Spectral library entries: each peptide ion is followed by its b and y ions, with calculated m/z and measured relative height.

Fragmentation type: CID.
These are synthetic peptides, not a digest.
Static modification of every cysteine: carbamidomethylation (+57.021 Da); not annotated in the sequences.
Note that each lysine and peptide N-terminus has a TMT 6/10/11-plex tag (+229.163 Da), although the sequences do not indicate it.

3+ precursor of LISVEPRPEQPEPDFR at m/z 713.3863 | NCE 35
322.187   25 y(2)
343.254   1 b(1)
456.338   2 b(2)
534.267   3 y(4)
625.869   3 b(9)^2+
642.439   2 b(4)
689.898   2 b(10)^2+
771.481   22 b(5)
802.946   6 b(12)^2+
888.421   1 y(7)
908.986   100 b(14)^2+
1114.516   2 y(9)

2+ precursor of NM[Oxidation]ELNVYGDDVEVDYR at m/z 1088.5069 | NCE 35
338.182   100 y(2)
552.278   20 y(4)
620.291   10 b(3)
780.389   80 y(6)
847.418   20 b(5)
895.416   80 y(7)
946.487   30 b(6)
1067.464   20 y(9)
1109.550   10 b(7)
1230.527   50 y(10)
1281.598   40 b(9)
1329.596   10 y(11)
1396.625   40 b(10)
1443.639   20 y(12)
1556.723   20 y(13)
1624.736   10 b(12)
1838.832   70 b(14)

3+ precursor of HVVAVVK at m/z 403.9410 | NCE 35
233.652   2 b(2)^2+
238.176   12 y(2)^2+
283.187   31 b(3)^2+
287.710   19 y(3)^2+
318.705   100 b(4)^2+
323.228   13 y(4)^2+
367.229   9 b(1)
368.239   99 b(5)^2+
372.763   3 y(5)^2+
376.276   89 y(1)
417.774   35 b(6)^2+
466.298   16 b(2)
475.344   99 y(2)
565.366   26 b(3)
574.413   14 y(3)
636.403   31 b(4)
645.450   20 y(4)
735.471   14 b(5)